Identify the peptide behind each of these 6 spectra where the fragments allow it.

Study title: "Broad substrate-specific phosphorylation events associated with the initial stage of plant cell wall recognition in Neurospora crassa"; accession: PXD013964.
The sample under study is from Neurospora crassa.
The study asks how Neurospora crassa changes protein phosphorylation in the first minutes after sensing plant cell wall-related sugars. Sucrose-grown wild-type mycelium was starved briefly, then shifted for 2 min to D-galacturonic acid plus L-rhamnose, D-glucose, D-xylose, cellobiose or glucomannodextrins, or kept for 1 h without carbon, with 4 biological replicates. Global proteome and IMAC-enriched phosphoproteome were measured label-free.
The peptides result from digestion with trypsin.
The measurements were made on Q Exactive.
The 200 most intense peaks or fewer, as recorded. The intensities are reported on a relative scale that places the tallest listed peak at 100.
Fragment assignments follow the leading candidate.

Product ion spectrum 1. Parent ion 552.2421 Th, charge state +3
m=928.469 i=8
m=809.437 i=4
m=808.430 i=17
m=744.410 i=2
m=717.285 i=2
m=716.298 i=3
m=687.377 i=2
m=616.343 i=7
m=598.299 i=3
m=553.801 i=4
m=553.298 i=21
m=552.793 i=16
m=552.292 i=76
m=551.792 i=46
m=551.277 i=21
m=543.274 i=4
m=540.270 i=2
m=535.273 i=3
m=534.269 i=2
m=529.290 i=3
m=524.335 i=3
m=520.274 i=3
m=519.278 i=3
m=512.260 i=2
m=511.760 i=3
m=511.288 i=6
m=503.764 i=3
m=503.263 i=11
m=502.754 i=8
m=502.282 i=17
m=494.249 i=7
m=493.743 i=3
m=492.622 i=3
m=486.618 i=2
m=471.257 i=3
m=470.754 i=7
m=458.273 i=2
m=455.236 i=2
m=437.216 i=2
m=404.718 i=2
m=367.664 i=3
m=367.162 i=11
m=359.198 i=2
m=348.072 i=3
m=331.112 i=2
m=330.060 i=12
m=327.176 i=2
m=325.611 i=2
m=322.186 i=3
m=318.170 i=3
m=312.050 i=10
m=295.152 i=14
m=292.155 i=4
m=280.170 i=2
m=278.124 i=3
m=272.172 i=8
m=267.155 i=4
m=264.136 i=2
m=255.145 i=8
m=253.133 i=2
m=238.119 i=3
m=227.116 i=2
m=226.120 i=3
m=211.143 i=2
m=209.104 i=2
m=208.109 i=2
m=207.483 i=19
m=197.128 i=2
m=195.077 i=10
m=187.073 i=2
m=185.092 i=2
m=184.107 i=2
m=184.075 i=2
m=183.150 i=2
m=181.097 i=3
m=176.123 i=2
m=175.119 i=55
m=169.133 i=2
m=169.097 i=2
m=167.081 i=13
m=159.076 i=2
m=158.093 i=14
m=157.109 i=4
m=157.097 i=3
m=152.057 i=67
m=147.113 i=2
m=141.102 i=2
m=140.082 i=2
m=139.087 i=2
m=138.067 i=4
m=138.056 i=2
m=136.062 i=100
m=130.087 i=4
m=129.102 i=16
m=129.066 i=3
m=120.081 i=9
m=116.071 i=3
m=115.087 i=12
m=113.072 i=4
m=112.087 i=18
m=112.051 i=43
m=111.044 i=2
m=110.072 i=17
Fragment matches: 175.119: y1; 272.172: y2; 458.273: y4; 616.343: y6; 687.377: y7; 744.410: y8; 157.109: y1-H2O; 158.093: y1-NH3; 255.145: y2-NH3; 716.298: b7-H3PO4; 112.087: immonium R-NH3; 176.123: y1 M+1
Candidate sequences:
1. SS[+79.9663]SNRSDPGASAVSPR (25%)
2. S[+79.9663]SSNRSDPGASAVSPR (25%)
3. SSSNRS[+79.9663]DPGASAVSPR (20%)
4. SSS[+79.9663]NRSDPGASAVSPR (15%)
Taxon: Neurospora crassa | Observed mass: 1653.704 Da

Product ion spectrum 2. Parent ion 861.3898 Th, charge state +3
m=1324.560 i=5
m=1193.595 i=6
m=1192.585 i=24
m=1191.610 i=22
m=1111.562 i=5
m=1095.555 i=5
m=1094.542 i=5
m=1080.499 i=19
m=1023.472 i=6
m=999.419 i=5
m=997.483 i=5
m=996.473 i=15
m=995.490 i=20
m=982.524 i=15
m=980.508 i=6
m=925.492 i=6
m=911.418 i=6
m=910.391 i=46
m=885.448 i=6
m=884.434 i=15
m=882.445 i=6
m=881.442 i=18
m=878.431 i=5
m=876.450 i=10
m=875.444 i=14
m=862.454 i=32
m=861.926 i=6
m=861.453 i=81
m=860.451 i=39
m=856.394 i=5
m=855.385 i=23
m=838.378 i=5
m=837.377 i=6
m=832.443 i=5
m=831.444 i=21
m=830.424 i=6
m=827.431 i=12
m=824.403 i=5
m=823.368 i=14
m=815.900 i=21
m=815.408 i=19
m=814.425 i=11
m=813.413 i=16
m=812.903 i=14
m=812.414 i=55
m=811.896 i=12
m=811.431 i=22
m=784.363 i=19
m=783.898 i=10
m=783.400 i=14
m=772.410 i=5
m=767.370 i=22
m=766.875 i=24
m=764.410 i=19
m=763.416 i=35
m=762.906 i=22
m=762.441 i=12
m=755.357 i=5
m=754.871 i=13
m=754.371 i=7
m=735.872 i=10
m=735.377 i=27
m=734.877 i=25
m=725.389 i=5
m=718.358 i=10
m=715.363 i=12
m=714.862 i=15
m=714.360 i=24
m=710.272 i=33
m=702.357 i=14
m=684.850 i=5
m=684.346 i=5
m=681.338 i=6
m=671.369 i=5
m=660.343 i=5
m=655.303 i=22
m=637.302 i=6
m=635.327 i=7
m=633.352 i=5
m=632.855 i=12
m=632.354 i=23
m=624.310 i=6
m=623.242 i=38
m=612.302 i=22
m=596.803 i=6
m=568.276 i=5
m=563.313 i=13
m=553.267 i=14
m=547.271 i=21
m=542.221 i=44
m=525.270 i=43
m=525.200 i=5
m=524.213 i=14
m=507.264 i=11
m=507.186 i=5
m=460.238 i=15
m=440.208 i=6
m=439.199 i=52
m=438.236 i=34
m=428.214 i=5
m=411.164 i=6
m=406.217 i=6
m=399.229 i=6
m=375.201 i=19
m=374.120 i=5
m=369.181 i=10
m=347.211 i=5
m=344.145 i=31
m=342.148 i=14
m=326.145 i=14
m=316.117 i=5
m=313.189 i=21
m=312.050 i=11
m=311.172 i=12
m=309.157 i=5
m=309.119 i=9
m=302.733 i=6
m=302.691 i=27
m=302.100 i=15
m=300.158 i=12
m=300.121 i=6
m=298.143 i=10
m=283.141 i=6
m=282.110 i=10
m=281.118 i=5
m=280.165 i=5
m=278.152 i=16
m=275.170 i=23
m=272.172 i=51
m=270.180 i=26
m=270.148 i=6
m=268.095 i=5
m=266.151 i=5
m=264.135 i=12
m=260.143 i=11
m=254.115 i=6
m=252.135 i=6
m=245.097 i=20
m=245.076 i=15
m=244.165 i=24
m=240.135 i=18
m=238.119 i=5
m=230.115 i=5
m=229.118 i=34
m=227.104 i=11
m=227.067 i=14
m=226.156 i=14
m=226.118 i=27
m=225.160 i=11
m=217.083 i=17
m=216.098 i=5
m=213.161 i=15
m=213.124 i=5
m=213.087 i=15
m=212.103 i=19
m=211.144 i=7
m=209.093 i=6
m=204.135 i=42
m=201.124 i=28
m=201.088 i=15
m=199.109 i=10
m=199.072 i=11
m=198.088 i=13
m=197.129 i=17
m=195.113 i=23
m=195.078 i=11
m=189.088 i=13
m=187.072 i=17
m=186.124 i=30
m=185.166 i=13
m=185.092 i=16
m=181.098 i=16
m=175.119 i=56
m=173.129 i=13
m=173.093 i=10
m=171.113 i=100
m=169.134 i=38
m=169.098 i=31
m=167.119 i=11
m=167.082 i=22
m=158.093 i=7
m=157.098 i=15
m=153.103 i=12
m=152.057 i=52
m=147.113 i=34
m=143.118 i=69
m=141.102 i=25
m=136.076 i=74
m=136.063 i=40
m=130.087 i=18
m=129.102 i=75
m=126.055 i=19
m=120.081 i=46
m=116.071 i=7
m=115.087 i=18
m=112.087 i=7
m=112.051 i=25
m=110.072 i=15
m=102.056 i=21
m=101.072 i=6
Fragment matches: 147.113: y1; 204.135: y2; 275.170: y3; 438.236: y4; 553.267: y5; 624.310: y6; 824.403: y8; 881.442: y9; 995.490: y10; 1094.542: y11; 1191.610: y12; 718.358: y14++; 766.875: y15++; 815.408: y16++; 217.083: b2; 129.102: y1-H2O; 130.087: y1-NH3; 186.124: y2-H2O; 734.877: y15-CH4SO++; 783.400: y16-CH4SO++; 199.072: b2-H2O; 542.221: b6-H3PO4; 655.303: b7-H3PO4; 784.363: b8-H3PO4; 189.088: a2; 855.385: parent-H2O+++; 101.072: immonium Q; 102.056: immonium E; 136.076: immonium Y; 735.377: y15-CH4SO++ M+1; 735.872: y15-CH4SO++ M+2; 767.370: y15++ M+1; 783.898: y16-CH4SO++ M+1; 882.445: y9 M+1; 1095.555: y11 M+1
Candidate sequences:
1. SES[+79.9663]QGAIEAPPPM[+15.9949]PVNGSLADYAGK (80%)
2. S[+79.9663]ESQGAIEAPPPM[+15.9949]PVNGSLADYAGK (20%)
Taxon: Neurospora crassa | Observed mass: 2581.148 Da

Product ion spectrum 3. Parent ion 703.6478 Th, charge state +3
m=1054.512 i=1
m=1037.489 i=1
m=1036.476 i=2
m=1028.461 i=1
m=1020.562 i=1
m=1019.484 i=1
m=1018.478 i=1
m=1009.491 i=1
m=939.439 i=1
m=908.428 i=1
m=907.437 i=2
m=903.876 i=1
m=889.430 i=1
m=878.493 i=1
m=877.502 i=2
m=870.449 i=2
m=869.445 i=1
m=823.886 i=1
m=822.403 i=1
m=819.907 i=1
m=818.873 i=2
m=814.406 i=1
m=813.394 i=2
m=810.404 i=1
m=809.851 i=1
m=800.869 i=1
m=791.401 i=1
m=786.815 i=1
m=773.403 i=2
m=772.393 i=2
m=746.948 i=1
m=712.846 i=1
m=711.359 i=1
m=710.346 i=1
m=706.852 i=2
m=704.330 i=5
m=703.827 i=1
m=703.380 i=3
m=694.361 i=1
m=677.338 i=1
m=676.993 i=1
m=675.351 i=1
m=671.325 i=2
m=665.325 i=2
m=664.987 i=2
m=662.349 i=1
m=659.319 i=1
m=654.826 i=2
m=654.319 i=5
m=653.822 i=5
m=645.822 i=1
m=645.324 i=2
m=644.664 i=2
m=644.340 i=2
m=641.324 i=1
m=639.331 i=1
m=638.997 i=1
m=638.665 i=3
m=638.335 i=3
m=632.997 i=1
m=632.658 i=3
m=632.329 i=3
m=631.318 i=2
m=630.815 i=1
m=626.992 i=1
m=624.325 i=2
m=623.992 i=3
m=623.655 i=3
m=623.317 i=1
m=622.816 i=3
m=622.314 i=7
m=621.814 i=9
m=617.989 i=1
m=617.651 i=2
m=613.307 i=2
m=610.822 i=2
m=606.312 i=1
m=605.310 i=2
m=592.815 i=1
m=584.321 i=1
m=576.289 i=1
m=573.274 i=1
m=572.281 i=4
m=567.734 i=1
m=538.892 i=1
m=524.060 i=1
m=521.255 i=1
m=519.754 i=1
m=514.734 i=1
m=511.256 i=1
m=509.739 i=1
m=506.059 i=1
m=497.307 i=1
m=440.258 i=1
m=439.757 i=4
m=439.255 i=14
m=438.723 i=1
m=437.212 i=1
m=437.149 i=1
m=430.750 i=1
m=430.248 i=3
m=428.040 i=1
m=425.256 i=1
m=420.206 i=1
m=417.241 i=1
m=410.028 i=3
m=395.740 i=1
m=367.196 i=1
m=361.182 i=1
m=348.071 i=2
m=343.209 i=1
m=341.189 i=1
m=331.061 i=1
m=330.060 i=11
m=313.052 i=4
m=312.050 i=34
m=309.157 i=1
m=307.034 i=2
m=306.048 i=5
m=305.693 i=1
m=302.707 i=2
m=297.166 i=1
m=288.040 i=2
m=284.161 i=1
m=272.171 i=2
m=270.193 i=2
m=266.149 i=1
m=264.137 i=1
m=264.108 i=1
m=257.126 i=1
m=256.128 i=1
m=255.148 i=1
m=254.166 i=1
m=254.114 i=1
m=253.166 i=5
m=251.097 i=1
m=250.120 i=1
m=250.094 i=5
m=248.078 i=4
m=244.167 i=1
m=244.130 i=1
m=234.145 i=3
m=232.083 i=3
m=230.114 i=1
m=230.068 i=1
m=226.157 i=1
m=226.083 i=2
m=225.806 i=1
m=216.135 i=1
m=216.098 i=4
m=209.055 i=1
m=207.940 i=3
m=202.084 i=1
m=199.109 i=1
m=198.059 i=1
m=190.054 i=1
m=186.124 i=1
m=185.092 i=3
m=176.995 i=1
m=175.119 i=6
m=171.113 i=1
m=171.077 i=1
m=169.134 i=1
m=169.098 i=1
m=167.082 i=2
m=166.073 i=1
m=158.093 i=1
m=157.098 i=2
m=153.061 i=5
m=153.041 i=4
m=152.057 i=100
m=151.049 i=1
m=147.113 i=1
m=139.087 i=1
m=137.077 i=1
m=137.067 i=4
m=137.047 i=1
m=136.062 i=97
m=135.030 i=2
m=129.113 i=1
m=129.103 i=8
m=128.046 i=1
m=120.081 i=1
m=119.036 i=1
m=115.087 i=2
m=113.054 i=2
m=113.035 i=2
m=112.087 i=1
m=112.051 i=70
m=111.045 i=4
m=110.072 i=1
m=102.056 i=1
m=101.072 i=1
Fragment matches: 175.119: y1; 361.182: y3; 572.281: y5; 567.734: y10++; 270.193: b2; 305.693: b5++; 158.093: y1-NH3; 939.439: y9-H3PO4; 1036.476: y10-H3PO4; 253.166: b2-NH3; 395.740: b7-H2O++; 877.502: b8-H3PO4; 439.255: b8-H3PO4++; 1054.512: b9-H2O; 576.289: b10-H2O++; 102.056: immonium E; 112.087: immonium R-NH3; 129.113: immonium R; 439.757: b8-H3PO4++ M+1; 440.258: b8-H3PO4++ M+2
Candidate sequences:
1. LRPSRPTS[+79.9663]PPNSS[+79.9663]PNGER (30%)
2. LRPS[+79.9663]RPTSPPNSS[+79.9663]PNGER (10%)
3. LRPSRPTS[+79.9663]PPNS[+79.9663]SPNGER (5%)
4. something unlisted (55%)
Observed mass: 2107.922 Da

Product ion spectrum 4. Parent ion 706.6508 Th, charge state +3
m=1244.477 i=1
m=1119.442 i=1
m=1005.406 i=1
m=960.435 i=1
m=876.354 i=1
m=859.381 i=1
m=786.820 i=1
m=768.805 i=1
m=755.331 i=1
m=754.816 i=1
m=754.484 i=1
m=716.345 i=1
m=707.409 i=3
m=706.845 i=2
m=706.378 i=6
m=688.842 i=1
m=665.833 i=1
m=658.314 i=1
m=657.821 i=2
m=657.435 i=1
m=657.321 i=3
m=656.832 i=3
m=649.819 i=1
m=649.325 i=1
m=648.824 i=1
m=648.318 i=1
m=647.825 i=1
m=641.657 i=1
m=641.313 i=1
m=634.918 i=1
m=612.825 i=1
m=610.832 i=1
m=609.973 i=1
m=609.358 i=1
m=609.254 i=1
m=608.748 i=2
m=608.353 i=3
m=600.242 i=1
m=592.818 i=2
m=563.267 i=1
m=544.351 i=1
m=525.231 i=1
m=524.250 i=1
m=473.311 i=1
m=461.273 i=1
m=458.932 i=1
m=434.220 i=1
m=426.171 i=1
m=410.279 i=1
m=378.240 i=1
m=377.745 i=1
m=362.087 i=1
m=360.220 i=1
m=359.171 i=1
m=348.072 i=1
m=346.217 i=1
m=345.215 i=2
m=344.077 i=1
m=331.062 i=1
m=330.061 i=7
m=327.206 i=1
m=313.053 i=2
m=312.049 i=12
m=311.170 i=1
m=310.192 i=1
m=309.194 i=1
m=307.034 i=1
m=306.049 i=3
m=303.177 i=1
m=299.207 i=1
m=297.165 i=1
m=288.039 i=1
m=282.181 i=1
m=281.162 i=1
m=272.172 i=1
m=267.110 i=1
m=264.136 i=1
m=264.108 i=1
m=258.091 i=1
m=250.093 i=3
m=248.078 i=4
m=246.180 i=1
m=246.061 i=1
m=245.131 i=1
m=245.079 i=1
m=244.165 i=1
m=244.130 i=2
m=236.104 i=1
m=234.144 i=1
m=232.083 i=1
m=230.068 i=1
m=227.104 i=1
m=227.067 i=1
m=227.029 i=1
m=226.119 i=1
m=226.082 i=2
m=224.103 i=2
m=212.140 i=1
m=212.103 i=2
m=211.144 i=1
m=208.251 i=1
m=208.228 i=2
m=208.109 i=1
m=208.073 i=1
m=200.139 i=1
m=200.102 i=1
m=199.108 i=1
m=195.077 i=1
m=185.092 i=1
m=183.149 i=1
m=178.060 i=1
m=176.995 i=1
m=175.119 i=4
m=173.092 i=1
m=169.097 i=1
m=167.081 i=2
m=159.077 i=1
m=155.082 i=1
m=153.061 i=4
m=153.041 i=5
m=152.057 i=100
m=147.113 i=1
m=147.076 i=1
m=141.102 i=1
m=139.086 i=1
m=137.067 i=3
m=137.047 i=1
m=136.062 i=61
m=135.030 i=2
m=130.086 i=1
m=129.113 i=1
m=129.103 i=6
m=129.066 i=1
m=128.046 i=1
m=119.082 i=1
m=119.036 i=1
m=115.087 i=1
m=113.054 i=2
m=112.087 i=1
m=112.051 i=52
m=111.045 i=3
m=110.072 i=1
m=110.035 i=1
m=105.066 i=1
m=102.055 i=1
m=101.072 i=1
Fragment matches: 147.113: y1; 345.215: y3; 473.311: y4; 544.351: y5; 657.435: y6; 754.484: y7; 377.745: y7++; 200.139: b2; 299.207: b3; 129.103: y1-H2O; 130.086: y1-NH3; 327.206: y3-H2O; 282.181: b3-NH3; 141.102: b3-H2O++; 410.279: b4-NH3; 102.055: immonium E; 346.217: y3 M+1
Candidate sequences:
1. KAVKDES[+79.9663]S[+79.9663]DDEPLAKPTK (60%)
2. something unlisted (40%)
Observed mass: 2116.931 Da

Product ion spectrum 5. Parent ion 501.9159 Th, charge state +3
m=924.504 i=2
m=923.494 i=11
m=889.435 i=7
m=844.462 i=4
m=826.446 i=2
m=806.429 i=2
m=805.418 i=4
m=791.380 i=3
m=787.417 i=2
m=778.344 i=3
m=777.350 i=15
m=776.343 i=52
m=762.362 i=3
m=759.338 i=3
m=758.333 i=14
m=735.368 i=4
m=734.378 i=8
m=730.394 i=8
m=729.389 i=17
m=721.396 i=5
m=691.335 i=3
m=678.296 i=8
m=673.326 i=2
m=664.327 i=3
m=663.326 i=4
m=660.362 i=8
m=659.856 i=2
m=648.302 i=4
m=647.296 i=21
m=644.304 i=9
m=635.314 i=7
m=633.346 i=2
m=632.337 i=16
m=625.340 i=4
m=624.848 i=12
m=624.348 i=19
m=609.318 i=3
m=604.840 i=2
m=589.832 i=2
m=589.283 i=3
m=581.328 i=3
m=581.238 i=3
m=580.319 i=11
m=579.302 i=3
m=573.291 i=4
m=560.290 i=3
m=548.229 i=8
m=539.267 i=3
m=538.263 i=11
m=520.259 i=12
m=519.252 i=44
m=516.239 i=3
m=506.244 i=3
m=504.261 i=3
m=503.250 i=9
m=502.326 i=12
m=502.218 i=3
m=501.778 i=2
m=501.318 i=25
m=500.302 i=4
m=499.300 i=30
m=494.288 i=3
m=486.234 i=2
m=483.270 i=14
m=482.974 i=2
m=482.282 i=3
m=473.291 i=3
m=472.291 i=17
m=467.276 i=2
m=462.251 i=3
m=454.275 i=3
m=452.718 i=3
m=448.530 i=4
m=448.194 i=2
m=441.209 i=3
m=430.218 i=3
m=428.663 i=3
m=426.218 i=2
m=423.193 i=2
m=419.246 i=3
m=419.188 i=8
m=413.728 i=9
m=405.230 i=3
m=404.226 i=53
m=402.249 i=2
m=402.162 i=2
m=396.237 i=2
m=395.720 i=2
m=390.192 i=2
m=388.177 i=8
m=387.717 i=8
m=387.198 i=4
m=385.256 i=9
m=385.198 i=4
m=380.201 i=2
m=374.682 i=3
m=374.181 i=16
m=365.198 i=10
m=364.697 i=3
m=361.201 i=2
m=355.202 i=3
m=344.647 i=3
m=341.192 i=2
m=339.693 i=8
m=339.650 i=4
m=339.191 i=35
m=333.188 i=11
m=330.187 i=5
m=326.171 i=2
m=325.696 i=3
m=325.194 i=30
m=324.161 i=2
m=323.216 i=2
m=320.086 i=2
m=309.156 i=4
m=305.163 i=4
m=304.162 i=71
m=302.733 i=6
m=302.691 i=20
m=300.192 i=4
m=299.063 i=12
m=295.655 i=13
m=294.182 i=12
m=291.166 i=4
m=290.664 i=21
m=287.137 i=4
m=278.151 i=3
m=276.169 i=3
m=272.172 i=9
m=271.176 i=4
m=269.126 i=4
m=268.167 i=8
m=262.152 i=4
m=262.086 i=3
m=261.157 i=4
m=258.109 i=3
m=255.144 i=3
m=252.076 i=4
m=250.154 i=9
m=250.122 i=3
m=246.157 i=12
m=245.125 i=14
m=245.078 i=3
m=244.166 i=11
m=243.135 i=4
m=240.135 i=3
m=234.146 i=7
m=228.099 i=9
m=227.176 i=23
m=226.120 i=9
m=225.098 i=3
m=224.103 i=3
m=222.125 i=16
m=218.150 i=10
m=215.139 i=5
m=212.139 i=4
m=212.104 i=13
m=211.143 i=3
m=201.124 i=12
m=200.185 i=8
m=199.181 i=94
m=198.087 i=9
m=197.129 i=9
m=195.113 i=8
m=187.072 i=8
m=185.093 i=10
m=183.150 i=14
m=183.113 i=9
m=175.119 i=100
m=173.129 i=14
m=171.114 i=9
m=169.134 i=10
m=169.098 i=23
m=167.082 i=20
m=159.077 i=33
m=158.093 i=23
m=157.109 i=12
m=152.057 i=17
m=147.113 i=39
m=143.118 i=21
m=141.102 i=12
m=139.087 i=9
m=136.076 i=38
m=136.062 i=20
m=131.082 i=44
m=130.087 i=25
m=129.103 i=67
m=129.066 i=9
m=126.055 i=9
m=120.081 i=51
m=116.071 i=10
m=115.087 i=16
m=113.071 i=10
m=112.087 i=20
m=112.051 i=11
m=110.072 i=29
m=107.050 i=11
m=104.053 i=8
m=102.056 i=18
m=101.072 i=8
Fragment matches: 175.119: y1; 262.152: y2; 333.188: y3; 404.226: y4; 519.252: y5; 632.337: y6; 729.389: y7; 365.198: y7++; 826.446: y8; 413.728: y8++; 923.494: y9; 462.251: y9++; 589.832: y11++; 159.077: b2; 678.296: b6; 339.650: b6++; 388.177: b7++; 157.109: y1-H2O; 158.093: y1-NH3; 245.125: y2-NH3; 387.198: y4-NH3; 624.348: y12-H3PO4++; 228.099: b3-H3PO4; 483.270: b5-H3PO4; 580.319: b6-H3PO4; 290.664: b6-H3PO4++; 339.191: b7-H3PO4++; 387.717: b8-H3PO4++; 131.082: a2; 258.109: internal-DAA; 326.171: internal-PLD; 112.087: immonium R-NH3; 291.166: b6-H3PO4++ M+1; 339.693: b7-H3PO4++ M+1; 405.230: y4 M+1; 520.259: y5 M+1; 624.848: y12-H3PO4++ M+1; 633.346: y6 M+1; 730.394: y7 M+1; 924.504: y9 M+1
Candidate sequences:
1. SAS[+79.9663]VRPPPLDAASR (98%)
Precursor error: +1.1 ppm | Matched intensity: 29% | Taxon: Neurospora crassa | Observed mass: 1502.726 Da

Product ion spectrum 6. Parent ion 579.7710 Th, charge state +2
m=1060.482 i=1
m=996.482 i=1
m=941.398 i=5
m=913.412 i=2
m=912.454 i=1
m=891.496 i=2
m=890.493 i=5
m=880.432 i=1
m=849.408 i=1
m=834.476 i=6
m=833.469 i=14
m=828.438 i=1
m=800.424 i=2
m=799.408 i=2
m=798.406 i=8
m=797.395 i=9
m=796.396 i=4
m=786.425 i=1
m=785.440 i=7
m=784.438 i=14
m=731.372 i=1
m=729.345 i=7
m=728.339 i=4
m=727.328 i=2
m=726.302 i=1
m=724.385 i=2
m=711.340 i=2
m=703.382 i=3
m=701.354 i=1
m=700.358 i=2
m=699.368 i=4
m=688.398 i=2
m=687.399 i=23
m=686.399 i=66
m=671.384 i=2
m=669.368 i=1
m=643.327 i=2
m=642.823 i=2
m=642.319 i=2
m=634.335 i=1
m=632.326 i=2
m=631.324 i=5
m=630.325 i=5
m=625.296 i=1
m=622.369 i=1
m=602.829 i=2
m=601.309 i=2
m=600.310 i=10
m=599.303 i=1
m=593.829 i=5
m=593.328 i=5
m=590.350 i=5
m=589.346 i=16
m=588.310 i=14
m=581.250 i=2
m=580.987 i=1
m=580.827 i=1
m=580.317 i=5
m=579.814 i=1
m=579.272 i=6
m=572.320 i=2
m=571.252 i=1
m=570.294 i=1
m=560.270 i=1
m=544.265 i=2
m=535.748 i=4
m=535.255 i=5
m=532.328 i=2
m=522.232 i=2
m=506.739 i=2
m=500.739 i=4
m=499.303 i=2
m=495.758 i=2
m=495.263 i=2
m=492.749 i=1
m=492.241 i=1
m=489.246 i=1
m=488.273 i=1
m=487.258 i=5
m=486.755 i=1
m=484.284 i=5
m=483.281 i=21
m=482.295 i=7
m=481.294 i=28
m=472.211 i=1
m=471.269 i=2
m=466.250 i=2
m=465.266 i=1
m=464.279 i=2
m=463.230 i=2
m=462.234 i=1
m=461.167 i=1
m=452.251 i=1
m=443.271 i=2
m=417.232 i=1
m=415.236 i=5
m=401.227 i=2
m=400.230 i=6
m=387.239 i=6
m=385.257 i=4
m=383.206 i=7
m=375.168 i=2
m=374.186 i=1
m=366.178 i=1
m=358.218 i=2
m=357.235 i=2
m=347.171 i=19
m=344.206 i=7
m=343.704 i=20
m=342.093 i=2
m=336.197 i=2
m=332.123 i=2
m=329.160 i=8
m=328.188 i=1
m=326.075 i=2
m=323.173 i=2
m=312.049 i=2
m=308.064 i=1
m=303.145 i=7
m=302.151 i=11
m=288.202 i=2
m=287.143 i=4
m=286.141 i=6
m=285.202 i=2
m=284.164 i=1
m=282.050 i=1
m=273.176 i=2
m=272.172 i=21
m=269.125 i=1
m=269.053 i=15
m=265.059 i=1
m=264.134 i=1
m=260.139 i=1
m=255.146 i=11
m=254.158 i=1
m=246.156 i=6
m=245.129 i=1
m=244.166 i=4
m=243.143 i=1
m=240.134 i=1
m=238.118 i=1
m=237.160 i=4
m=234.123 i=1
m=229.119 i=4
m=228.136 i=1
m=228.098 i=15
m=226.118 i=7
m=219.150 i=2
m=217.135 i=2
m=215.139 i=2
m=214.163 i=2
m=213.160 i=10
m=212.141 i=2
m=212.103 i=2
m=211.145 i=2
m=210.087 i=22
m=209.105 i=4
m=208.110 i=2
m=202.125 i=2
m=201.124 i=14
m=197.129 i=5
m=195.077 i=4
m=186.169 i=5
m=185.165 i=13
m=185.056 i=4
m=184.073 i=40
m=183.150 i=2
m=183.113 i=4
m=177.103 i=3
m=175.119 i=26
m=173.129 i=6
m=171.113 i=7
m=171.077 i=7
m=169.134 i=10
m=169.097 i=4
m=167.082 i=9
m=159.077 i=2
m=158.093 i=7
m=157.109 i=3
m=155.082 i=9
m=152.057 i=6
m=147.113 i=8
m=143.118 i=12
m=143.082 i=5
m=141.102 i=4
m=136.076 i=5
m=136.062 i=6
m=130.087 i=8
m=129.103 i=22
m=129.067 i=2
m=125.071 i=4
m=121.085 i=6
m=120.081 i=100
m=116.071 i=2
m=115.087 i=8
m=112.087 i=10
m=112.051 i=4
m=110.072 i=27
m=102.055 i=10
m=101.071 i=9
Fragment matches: 175.119: y1; 272.172: y2; 385.257: y3; 532.328: y4; 589.346: y5; 686.399: y6; 343.704: y6++; 833.469: y7; 890.493: y8; 269.053: b2; 326.075: b3; 157.109: y1-H2O; 158.093: y1-NH3; 255.146: y2-NH3; 572.320: y5-NH3; 669.368: y6-NH3; 171.077: b2-H3PO4; 228.098: b3-H3PO4; 308.064: b3-H2O; 375.168: b4-H3PO4; 571.252: parent-NH3++; 302.151: internal-GFP; 415.236: internal-PGFI; 112.087: immonium R-NH3; 120.081: immonium F; 121.085: immonium F M+1; 273.176: y2 M+1; 344.206: y6++ M+1; 590.350: y5 M+1; 687.399: y6 M+1; 688.398: y6 M+2; 834.476: y7 M+1; 891.496: y8 M+1
Candidate sequences:
1. ST[+79.9663]GFPGFIPR (55%)
2. S[+79.9663]TGFPGFIPR (45%)
Taxon: Neurospora crassa | Observed mass: 1157.527 Da